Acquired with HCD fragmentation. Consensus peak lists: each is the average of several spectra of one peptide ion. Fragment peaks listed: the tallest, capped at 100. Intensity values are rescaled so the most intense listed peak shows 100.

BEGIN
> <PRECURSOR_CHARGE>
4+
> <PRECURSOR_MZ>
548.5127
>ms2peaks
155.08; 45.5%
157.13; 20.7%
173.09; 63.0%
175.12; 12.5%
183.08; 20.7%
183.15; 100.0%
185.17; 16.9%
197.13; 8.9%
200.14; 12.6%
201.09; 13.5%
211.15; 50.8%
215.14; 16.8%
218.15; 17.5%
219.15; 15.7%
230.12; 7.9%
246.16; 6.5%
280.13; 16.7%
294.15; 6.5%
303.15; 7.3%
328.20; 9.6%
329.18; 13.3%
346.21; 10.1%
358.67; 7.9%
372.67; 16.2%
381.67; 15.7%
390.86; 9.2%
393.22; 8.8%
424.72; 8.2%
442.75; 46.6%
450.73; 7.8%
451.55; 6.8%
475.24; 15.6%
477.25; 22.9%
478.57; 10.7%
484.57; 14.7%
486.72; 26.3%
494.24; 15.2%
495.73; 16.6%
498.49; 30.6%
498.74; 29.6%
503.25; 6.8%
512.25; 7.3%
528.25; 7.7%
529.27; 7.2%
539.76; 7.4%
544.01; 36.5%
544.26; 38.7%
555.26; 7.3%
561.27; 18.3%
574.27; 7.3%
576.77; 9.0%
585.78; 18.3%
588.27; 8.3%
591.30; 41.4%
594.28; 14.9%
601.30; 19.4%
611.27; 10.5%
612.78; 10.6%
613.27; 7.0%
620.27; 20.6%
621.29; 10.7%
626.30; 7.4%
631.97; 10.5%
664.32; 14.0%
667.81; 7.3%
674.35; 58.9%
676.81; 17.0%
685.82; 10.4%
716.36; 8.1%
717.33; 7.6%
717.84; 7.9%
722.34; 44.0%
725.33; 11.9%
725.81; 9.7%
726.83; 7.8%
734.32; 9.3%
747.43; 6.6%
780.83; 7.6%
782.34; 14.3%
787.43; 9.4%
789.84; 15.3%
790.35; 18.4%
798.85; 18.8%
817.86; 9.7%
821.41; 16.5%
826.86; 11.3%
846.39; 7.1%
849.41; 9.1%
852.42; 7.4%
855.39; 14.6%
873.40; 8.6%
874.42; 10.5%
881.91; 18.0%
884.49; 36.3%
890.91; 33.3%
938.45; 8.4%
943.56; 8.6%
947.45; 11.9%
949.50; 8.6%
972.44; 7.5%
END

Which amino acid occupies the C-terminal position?
K (lysine).

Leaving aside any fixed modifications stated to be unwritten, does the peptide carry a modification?
Yes (a potassium ion in place of a proton on E7).

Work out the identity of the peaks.
218.15 = y2; 346.21 = y3; 477.25 = y4; 591.30 = y5; 722.34 = y6; 821.41 = y7; 949.50 = y8; 601.30 = y10^2; 798.85 = y13^2; 855.39 = y14^2; 890.91 = y15^2; 594.28 = y15^3; 947.45 = y16^2; 631.97 = y16^3; 664.32 = y17^3; 498.49 = y17^4; 201.09 = b2; 685.82 = b12^2; 200.14 = y2-H2O; 328.20 = y3-H2O; 329.18 = y3-NH3; 574.27 = y5-NH3; 789.84 = y13-H2O^2; 790.35 = y13-NH3^2; 846.39 = y14-H2O^2; 881.91 = y15-H2O^2; 938.45 = y16-H2O^2; 183.08 = b2-H2O; 280.13 = b3-H2O; 393.22 = b4-H2O; 972.44 = b9-H2O; 555.26 = b10-H2O^2; 612.78 = b11-H2O^2; 676.81 = b12-H2O^2; 173.09 = a2; 544.01 = p-H2O^4; 544.26 = p-NH3^4; 183.15 = internal PL-CO; 211.15 = internal PL; 498.74 = y17^4 isotope; 613.27 = b11-H2O^2 isotope

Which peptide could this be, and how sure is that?
1) EAPLAIELDHDKVMNMQAK with a potassium ion in place of a proton (+37.956 Da); the site is not settled 0.99